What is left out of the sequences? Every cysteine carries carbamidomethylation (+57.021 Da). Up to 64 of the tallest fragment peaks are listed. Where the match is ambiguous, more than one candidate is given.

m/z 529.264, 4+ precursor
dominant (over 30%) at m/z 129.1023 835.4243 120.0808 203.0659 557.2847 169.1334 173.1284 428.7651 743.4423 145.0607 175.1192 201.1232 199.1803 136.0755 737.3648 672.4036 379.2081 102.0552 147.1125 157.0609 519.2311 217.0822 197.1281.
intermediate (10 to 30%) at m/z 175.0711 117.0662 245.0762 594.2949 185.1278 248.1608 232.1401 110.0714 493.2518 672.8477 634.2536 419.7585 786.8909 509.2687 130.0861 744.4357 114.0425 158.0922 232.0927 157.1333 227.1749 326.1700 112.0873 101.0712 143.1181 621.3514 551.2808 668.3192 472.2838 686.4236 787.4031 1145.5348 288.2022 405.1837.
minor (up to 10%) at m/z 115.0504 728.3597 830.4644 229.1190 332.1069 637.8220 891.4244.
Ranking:
#1 LSDEPVEAKEDYTKFNTK (confident, 99%)
Formula: C93H144N22O34; Matched intensity: 40%; Backbone bonds with an ion: 9 of 17; Precursor neutral mass: 2113.027 Da
Labelled peaks: 102.0552: immonium E; 120.0808: immonium F; 129.1023: y(1)-H2O; 130.0861: y(1)-NH3; 136.0755: immonium Y; 147.1125: y(1); 173.1284: a(2); 201.1232: b(2); 248.1608: y(2); 326.1700: EPV internal; 332.1069: SDE internal; 509.2687: y(4); 557.2847: y(14)^3; 672.8477: y(11)^2; 728.3597: y(12)-H2O^2; 737.3648: y(12)^2; 786.8909: y(13)^2; 835.4243: y(14)^2; 891.4244: y(15)-NH3^2; 1145.5348: y(9)

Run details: The biological material was derived from Homo sapiens. Conditions of this sample: strain: primary erythroid progenitor (CFU-E) cells; material: whole cell lysate; clinical group: healthy donor; treatment: unstimulated, growth factor deprived; method: label-free LC-MS/MS, Q Exactive. Enzyme: trypsin. For these spectra the fragmentation method was HCD.